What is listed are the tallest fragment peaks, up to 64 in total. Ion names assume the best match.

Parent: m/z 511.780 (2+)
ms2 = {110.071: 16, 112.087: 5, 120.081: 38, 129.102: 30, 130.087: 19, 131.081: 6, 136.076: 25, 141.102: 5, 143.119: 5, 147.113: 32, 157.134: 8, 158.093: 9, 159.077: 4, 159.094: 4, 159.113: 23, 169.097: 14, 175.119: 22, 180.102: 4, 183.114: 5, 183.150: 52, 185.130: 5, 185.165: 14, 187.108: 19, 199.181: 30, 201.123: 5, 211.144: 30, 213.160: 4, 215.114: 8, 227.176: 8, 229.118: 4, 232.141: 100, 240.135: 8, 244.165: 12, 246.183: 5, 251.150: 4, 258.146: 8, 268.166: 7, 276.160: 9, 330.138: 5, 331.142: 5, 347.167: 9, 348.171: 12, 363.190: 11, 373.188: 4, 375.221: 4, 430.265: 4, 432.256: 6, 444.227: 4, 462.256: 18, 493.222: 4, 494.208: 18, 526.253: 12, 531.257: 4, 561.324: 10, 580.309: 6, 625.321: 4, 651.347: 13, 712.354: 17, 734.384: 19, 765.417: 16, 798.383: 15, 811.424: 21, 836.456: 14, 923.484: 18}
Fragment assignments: y1 (147.11) | y2 (276.16) | y3 (375.22) | y4 (462.26) | y5 (561.32) | y7 (765.42) | y8 (836.46) | y9 (923.48) | b2 (187.11) | b3 (258.15) | y1-H2O (129.10) | y1-NH3 (130.09) | b2-H2O (169.10) | b3-H2O (240.14) | b5-H2O (444.23) | a2 (159.11) | immonium F (120.08)
Sequence: VSAGFVSVEK (secure, 99%)
Matched intensity: 32%; Bond coverage: 8 of 9; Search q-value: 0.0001; From protein: Heat shock protein 70-14 (Hsp70-14, H9JAM9); Position in protein: 208-217; Observed mass: 1021.545 Da

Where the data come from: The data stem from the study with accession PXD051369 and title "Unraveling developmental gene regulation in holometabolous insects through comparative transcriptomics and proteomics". Sample origin: Bombyx mori. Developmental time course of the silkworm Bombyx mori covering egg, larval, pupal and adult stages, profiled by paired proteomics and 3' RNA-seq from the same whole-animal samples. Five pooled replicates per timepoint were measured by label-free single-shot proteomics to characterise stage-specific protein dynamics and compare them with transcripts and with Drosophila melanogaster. Recorded for this sample: material: whole animal; time: egg, freshly laid (white); stage: egg. Enzyme used for proteolysis: trypsin. Fragmentation: HCD; instrument: Orbitrap Exploris 480.